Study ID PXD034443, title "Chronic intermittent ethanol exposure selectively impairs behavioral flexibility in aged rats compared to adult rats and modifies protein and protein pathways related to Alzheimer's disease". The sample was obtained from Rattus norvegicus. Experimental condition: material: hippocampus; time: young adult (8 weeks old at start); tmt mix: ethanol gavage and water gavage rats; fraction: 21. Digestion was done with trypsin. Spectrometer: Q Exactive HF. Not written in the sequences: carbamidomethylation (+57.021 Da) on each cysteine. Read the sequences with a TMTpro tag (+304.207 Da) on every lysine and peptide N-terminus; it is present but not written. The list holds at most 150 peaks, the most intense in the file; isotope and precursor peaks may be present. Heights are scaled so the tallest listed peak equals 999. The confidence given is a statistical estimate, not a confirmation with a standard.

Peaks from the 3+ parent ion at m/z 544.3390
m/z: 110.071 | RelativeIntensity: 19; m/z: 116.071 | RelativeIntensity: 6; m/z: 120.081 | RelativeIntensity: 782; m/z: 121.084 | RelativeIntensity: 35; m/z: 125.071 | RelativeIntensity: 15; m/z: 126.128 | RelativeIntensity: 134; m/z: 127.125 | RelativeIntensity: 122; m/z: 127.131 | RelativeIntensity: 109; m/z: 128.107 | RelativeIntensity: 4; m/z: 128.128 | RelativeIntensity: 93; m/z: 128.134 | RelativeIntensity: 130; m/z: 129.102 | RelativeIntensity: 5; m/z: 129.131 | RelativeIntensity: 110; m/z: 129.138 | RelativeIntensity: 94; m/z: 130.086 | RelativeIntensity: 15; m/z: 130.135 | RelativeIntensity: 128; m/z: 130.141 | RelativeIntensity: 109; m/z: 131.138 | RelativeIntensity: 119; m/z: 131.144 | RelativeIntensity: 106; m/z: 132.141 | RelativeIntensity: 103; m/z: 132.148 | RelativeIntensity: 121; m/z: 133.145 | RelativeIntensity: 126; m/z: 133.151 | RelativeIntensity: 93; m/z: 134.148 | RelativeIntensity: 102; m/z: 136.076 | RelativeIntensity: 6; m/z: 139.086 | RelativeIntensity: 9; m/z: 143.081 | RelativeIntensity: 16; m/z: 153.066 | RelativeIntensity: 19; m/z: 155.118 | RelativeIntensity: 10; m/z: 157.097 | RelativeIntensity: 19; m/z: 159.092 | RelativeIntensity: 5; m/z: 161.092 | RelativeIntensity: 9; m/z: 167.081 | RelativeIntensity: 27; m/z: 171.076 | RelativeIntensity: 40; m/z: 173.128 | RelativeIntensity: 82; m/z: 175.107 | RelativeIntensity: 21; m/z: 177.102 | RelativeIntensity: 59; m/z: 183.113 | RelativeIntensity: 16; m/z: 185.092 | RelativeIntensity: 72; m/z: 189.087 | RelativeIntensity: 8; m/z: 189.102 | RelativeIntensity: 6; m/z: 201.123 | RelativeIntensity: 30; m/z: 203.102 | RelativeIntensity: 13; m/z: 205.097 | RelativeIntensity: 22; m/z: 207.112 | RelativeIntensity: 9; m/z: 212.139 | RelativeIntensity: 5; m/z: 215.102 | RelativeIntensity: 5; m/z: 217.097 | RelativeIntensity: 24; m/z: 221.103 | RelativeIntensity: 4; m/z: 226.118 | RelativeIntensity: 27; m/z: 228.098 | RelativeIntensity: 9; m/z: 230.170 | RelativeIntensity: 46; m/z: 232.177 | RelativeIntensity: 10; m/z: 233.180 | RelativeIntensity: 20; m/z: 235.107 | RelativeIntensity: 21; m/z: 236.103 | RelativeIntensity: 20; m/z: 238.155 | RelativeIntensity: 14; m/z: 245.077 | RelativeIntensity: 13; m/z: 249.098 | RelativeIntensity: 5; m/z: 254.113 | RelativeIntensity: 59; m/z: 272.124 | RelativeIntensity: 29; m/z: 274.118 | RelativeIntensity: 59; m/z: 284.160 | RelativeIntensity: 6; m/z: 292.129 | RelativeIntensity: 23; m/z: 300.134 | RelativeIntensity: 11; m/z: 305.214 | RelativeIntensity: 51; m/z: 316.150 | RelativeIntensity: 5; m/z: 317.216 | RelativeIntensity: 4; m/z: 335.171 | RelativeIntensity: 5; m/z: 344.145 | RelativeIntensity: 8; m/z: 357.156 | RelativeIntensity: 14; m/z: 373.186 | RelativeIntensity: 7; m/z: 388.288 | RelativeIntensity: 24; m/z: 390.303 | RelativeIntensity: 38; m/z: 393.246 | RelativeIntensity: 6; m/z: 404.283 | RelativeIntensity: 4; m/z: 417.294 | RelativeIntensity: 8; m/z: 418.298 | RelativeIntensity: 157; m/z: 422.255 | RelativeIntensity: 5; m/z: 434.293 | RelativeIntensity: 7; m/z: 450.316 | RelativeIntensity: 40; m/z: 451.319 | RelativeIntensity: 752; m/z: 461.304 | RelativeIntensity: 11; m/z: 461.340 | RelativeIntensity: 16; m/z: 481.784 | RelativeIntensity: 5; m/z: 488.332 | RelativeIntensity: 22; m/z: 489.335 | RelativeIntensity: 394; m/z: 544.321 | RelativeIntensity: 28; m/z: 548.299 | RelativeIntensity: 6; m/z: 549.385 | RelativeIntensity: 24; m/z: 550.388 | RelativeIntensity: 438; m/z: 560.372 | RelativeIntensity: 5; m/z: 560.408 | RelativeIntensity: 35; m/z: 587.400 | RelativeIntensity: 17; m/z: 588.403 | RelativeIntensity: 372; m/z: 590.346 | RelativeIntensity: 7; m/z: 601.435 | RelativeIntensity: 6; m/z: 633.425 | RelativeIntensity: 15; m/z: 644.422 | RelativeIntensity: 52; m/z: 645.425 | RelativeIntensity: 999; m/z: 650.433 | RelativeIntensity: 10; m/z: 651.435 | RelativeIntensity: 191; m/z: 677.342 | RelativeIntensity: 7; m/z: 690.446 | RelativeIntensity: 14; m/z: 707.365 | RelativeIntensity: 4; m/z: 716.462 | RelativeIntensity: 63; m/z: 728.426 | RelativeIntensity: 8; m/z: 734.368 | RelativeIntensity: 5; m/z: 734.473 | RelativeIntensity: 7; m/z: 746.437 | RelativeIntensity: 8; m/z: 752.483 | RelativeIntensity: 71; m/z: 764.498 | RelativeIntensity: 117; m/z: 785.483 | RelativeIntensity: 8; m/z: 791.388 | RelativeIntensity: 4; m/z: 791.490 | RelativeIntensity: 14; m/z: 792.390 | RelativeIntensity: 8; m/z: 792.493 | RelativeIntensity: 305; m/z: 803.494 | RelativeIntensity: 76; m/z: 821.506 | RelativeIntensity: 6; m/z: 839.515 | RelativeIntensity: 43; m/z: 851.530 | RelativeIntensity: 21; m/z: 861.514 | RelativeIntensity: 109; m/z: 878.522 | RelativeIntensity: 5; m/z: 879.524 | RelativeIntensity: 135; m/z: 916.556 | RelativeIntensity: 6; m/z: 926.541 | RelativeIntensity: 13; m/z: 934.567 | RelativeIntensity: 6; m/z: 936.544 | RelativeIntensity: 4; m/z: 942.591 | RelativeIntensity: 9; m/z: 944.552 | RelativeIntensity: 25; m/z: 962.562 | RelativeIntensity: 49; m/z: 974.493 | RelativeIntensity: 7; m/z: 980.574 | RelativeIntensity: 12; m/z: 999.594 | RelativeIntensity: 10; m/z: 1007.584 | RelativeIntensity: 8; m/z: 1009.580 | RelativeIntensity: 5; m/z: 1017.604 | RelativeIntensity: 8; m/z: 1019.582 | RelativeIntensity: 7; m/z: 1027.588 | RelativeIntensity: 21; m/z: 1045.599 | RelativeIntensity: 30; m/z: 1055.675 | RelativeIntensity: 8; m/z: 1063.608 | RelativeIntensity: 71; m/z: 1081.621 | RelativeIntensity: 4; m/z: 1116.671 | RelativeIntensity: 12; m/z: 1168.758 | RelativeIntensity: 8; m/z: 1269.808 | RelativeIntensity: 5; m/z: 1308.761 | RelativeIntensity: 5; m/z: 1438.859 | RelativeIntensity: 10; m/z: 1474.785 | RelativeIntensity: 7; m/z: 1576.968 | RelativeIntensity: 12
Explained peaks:
- y1, 451.32
- y2, 550.39
- y3, 651.44
- y4, 752.48
- y5, 839.52
- b1, 418.30
- b2, 489.34
- b3, 588.40
- b4, 645.43
- b5, 792.49
- b6, 879.52
- b7, 980.57
- b8, 1081.62
- y1-NH3, 434.29
- y3-H2O, 633.43
- y3-H2O++, 317.22
- y4-H2O, 734.47
- y5-H2O, 821.51
- b6-H2O, 861.51
- b7-H2O, 962.56
- b8-H2O, 1063.61
- a1, 390.30
- a2, 461.34
- a3, 560.41
- a5, 764.50
- a6, 851.53
- internal VG-CO, 129.10
- internal VG, 157.10
- internal ST-CO, 161.09
- internal ST-H2O, 171.08
- internal TV-CO, 173.13
- internal TT-CO, 175.11
- internal GF-CO, 177.10
- internal TV-H2O, 183.11
- internal TT-H2O, 185.09
- internal ST, 189.09
- internal TV, 201.12
- internal TT, 203.10
- internal GF, 205.10
- internal FS-CO, 207.11
- internal FS-H2O, 217.10
- internal FS, 235.11
- internal GFS-H2O, 274.12
- internal GFS, 292.13
- imm F, 120.08
- whole tag, 305.21
- reporter, 126.13
- reporter, 127.13
- reporter, 127.13
- reporter, 128.13
- reporter, 128.13
- reporter, 129.13
- reporter, 129.14
- reporter, 130.14
- reporter, 130.14
- reporter, 131.14
- reporter, 131.14
- reporter, 132.14
- reporter, 132.15
- reporter, 133.15
- reporter, 133.15
- reporter, 134.15
- imm F iso1, 121.08
Interpretation: LAVGFSTTVK (prob. 0.99)
Modifications: only the fixed ones | Molecular formula: C63[13C]14H129N13[15N]4O20 | Precursor mass error: +0.1 ppm | Explained intensity: 86% | Bonds covered: 9 of 9 | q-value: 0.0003 | Measured neutral mass: 1629.995 Da